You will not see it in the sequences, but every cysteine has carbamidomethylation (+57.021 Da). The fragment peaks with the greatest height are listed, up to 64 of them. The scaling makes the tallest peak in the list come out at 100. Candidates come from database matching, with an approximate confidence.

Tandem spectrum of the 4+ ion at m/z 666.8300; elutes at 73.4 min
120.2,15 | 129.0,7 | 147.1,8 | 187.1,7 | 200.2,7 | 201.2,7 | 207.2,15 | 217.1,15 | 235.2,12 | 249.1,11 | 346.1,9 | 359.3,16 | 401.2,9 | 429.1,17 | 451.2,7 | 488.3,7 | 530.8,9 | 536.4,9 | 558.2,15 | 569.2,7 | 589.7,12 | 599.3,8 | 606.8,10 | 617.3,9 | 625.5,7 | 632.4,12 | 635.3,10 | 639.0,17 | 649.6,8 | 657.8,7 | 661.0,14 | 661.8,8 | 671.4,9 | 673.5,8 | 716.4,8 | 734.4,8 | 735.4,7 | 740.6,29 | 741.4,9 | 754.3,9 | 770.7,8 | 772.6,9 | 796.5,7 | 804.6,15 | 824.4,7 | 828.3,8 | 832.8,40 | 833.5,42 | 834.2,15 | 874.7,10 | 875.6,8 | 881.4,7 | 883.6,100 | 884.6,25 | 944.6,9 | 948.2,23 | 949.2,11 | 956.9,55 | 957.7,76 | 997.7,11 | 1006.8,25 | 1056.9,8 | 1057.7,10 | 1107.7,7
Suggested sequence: FSESTTVFTGQCFIDRN[Deamidated]GKEVLK (prob. 0.90)
PTMs: deamidation on N17; Elemental formula: C117H182N30O39S; Calculated monoisotopic mass: 2663.2901 Da; Mass error: +0.3 ppm; Cleavages seen: 12 of 22; Protein's organism: Gallus gallus; Neutral mass: 2663.291 Da; Residues whose order the peaks leave open: F1-S2, E3-S4, C12-D15, R16-K19, V21-L22
Peak assignments:
| m/z | ion |
|---|---|
| 147.1 | y1+ |
| 359.3 | y3+ |
| 488.3 | y4+ |
| 944.6 | y8+ |
| 740.6 | y12++ |
| 804.6 | y13++ |
| 832.8 | y14++ |
| 883.6 | y15++ |
| 956.9 | y16++ |
| 1006.8 | y17++ |
| 1107.7 | y19++ |
| 235.2 | b2+ |
| 451.2 | b4+ |
| 129.0 | y1-H2O+ |
| 599.3 | y5-NH3+ |
| 997.7 | y17-H2O++ |
| 217.1 | b2-H2O+ |
| 346.1 | b3-H2O+ |
| 635.3 | b6-H2O+ |
| 734.4 | b7-H2O+ |
| 881.4 | b8-H2O+ |
| 207.2 | a2+ |
| 673.5 | y6+ or b12++ |
| 120.2 | immonium F |

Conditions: Taxonomy: Homo sapiens. Recorded for this sample: strain: HEK293T; material: cells; treatment: biotin; extract: streptavidin pull-down of biotinylated proteins. The proteins were cleaved with trypsin. Note that the data were acquired on Orbitrap Fusion with HCD fragmentation. The fragment scans are low resolution (about ±0.5 m/z).